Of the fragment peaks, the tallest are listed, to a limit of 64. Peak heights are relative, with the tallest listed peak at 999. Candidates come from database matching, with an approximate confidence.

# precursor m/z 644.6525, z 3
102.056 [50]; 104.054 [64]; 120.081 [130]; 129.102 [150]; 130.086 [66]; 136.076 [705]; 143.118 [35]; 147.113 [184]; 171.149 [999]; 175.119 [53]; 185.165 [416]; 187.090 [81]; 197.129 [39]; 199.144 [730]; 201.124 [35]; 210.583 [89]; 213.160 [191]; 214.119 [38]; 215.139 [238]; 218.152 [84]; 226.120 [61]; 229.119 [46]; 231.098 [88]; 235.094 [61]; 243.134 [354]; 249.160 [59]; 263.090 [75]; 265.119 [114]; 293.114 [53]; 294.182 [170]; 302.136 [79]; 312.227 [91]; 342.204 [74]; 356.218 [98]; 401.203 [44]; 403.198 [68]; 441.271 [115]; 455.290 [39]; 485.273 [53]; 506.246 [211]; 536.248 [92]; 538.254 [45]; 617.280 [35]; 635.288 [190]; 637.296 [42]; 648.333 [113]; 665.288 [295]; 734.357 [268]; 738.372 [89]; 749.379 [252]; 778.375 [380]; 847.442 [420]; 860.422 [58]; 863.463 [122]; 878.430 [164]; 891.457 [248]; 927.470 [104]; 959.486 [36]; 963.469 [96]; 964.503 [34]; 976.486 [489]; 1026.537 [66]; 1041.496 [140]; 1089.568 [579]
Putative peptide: RTYDEILYETYN[Ammonia-loss]GIAK (more likely than not, 70%)
Precursor neutral mass: 1930.936 Da
Annotated peaks:
102.056  Imm-E
129.102  y1-H2O
130.086  y1-NH3
136.076  Imm-Y
147.113  y1
201.124  y2-NH3
218.152  y2
356.218  EIL internal
485.273  y5
536.248  b4
637.296  a5
648.333  y6
665.288  b5
749.379  y7
778.375  b6
860.422  y8-H2O
863.463  a7
878.430  y8
891.457  b7
1041.496  y9

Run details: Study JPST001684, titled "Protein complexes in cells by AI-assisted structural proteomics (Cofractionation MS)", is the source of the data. Source species: Bacillus subtilis subsp. subtilis str. 168. Sample conditions: strain: 168. Digestion was done with trypsin. Instrument: Q Exactive.